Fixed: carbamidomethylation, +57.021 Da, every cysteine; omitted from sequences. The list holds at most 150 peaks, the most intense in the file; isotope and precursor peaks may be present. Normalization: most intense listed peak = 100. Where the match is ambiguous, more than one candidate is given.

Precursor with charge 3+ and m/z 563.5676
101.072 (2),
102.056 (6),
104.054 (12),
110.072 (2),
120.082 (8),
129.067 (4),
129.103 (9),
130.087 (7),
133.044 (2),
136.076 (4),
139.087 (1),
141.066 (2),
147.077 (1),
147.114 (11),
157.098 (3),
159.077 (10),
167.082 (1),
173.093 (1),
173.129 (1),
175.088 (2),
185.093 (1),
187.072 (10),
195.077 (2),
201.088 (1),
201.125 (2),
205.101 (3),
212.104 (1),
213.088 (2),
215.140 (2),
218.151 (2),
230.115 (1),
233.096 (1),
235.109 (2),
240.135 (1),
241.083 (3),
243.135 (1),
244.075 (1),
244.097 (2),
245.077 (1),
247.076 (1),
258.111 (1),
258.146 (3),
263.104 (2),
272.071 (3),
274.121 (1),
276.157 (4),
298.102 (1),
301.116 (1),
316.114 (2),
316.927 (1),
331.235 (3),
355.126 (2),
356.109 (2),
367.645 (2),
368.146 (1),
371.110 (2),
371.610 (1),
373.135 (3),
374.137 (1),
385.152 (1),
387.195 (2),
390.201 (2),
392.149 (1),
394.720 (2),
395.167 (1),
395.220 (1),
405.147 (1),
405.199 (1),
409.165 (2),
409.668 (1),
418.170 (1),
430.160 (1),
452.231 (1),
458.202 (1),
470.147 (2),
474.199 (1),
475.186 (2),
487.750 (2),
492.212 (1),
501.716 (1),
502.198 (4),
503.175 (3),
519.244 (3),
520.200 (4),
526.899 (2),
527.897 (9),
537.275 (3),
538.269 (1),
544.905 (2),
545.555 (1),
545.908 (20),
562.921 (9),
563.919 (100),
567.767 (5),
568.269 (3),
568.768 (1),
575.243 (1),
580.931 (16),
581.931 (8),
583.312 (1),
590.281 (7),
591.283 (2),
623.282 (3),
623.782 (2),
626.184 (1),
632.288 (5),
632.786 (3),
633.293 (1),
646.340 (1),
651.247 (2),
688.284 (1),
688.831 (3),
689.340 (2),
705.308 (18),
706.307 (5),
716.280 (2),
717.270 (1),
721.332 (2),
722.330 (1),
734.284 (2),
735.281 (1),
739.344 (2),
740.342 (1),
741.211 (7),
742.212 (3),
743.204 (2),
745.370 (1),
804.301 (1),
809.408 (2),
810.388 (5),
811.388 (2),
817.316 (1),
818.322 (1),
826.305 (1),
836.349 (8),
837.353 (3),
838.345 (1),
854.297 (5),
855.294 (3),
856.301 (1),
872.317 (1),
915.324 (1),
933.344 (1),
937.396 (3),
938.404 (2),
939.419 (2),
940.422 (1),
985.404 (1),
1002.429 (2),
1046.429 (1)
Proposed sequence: QEDFMTTMDANEEK
How sure: almost certain, 99%
Modifications: none
Chemical formula: C68H105N17O29S2
Mass error: +6.2 ppm
Explained intensity: 27%
Precursor neutral mass: 1687.681 Da
Order not fixed by the main ion series: Q1-E2, F4-M5
Explained peaks: y1 (147.114); y2 (276.157); y3 (405.199); y4 (519.244); y5 (590.281); y6 (705.308); y7 (836.349); y8 (937.396); b2 (258.111); b3 (373.135); b5 (651.247); y1-H2O (129.103); y1-NH3 (130.087); y2-H2O (258.146); y6-NH3 (688.284); b2-NH3 (241.083); b3-H2O (355.126); b3-NH3 (356.109); b4-H2O (502.198); b4-NH3 (503.175); b6-H2O (734.284); a1 (101.072); a2 (230.115); int(DAN) (301.116); int(EDF-H2O) (374.137); int(EDF) (392.149); int(DANE) (430.160); immonium E (102.056); immonium M (104.054); immonium F (120.082); y5 isotope (591.283); y6 isotope (706.307); b6-H2O isotope (735.281); y7 isotope (837.353); y8 isotope (938.404)

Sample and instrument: The sample was obtained from Homo sapiens. Protease: trypsin. Peptides were fragmented with HCD.